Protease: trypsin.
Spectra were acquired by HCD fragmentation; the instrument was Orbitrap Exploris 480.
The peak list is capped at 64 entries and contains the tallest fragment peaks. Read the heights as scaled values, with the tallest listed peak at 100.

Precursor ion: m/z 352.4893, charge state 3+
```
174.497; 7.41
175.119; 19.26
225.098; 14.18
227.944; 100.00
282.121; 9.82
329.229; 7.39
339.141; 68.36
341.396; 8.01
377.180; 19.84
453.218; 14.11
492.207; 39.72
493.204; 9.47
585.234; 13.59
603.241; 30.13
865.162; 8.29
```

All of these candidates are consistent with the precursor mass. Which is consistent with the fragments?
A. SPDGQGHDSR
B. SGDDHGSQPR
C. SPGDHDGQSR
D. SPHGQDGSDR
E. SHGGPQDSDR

SHGGPQDSDR, labeled E.

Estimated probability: 99%
Assigned peaks: 175.119 y1; 225.098 b2; 282.121 b3; 339.141 b4; 377.180 y3; 492.207 y4; 603.241 y5-NH3